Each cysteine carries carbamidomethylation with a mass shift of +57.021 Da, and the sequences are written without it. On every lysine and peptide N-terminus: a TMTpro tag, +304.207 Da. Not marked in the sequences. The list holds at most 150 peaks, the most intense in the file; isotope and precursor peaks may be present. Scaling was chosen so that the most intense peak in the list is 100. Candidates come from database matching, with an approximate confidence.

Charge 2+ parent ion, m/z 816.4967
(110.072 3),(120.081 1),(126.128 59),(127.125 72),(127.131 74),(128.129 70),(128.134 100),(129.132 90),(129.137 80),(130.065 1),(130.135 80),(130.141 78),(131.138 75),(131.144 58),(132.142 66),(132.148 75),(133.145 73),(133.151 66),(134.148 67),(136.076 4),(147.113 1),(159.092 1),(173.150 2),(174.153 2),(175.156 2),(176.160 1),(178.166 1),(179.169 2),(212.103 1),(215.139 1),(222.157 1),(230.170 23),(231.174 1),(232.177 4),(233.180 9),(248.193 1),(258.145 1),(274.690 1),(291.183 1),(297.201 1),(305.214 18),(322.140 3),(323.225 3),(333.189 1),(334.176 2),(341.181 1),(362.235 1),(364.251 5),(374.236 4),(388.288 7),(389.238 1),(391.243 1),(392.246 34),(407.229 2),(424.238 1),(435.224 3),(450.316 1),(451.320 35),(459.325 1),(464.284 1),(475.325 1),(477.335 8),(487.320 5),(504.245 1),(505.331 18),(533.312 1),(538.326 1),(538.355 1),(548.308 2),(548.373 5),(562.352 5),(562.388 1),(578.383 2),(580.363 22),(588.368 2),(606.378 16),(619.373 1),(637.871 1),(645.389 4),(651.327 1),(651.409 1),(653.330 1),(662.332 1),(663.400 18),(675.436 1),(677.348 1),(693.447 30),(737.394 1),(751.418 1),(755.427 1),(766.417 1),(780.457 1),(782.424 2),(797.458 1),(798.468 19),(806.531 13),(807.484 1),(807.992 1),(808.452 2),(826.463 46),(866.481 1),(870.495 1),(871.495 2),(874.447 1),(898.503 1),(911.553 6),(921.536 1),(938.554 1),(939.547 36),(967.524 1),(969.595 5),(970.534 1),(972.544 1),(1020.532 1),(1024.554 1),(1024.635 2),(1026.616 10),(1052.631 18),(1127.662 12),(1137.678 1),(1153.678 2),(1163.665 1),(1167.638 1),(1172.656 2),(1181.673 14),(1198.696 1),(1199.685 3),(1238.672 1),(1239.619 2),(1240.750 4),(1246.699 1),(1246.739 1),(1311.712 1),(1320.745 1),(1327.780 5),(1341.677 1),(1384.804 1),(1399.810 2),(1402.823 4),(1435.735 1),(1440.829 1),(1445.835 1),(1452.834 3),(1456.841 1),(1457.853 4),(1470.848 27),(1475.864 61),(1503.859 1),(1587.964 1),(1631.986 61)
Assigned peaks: 451.320 -> y1 +K, 580.363 -> y2 +E, 693.447 -> y3 +L, 806.531 -> y4 +I, 969.595 -> y5 +Y, 1026.616 -> y6 +G, 1127.662 -> y7 +T, 1240.750 -> y8 +I, 392.246 -> b1 +S, 505.331 -> b2 +I, 606.378 -> b3 +T, 663.400 -> b4 +G, 826.463 -> b5 +Y, 939.547 -> b6 +I, 1052.631 -> b7 +L, 1181.673 -> b8 +E, 562.352 -> y2-H2O, 675.436 -> y3-H2O, 487.320 -> b2-H2O, 588.368 -> b3-H2O, 645.389 -> b4-H2O, 808.452 -> b5-H2O, 921.536 -> b6-H2O, 1163.665 -> b8-H2O, 364.251 -> a1, 477.335 -> a2, 578.383 -> a3, 798.468 -> a5, 911.553 -> a6, 1024.635 -> a7, 1153.678 -> a8, 807.484 -> precursor-H2O++, 1631.986 -> precursor, 215.139 -> internal IT, 322.140 -> internal TGY, 334.176 -> internal GYI, 435.224 -> internal ITGY, 136.076 -> immonium Y, 305.214 -> tag ion, 126.128 -> reporter, 127.125 -> reporter, 127.131 -> reporter, 128.129 -> reporter, 128.134 -> reporter, 129.132 -> reporter, 129.137 -> reporter, 130.135 -> reporter, 130.141 -> reporter, 131.138 -> reporter, 131.144 -> reporter, 132.142 -> reporter, 132.148 -> reporter, 133.145 -> reporter, 133.151 -> reporter, 134.148 -> reporter, 807.992 -> precursor-H2O++ iso1
Suggested sequence: SITGYILEK (confidence 99%)
Modifications: only the fixed ones; Chemical formula: C63[13C]14H128N12[15N]4O21; Calculated mass: 1630.9791 Da; Precursor mass error: -0.2 ppm; Matched intensity: 87%; Backbone bonds with an ion: 8 of 8; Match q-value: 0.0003; Protein: Titin (TTN, A0A9F5I8Y1); Species: Python bivittatus; Observed mass: 1630.979 Da

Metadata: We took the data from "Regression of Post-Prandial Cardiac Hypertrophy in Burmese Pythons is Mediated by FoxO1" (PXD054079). Sampled organism(s): Python bivittatus. Sample conditions: material: heart ventricle tissue; mixed: pooled feeding timepoints (TMT multiplex). Peptides were generated by digestion with trypsin. The spectra were recorded on Q Exactive HF-X. Peaks come from MaxQuant's processed lists, in which most multiply charged fragments are given as 1+.